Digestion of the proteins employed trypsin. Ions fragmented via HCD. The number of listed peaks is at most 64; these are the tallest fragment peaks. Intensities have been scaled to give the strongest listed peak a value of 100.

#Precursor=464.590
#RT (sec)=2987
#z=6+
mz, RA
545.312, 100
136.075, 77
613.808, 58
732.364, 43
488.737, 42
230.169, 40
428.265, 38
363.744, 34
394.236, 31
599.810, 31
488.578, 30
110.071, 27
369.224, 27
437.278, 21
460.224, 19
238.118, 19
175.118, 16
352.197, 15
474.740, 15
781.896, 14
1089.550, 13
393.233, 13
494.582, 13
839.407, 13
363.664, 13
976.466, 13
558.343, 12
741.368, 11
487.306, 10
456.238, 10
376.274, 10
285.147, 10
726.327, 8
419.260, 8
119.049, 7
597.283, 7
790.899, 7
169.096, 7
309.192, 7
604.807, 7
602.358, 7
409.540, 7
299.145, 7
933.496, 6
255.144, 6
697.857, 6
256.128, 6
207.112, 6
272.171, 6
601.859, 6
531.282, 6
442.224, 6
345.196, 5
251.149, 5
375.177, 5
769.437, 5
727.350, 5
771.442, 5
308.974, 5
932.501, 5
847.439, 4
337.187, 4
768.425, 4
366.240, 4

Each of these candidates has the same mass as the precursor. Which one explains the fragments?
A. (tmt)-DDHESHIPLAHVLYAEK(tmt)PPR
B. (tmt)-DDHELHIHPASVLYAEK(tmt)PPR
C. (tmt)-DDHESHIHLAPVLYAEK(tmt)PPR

B fits best.

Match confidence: 0.99
Fragment ions:
Imm-H: 110.07
Imm-Y: 136.08
internal PA: 169.10
y1: 175.12
cleaved tag: 230.17
internal PAS-H2O: 238.12
internal LH: 251.15
y2-NH3: 255.14
internal PAS: 256.13
y2: 272.17
b3++: 299.15
b1: 345.20
y3-NH3: 352.20
b4++: 363.66
y4++: 363.74
y3: 369.22
b8+++: 409.54
y5-H2O++: 419.26
y5++: 428.27
b2: 460.22
internal EK(tmt): 487.31
b6++: 488.74
b11+++: 494.58
y7++: 545.31
internal AEK(tmt): 558.34
b3: 597.28
y8++: 601.86
y8++ M+1: 602.36
b8-H2O++: 604.81
b8++: 613.81
b10++: 697.86
b4: 726.33
b11-H2O++: 732.36
b11++: 741.37
b12-H2O++: 781.90
b12++: 790.90
b5: 839.41
b13++: 847.44
b6: 976.47
b7: 1089.55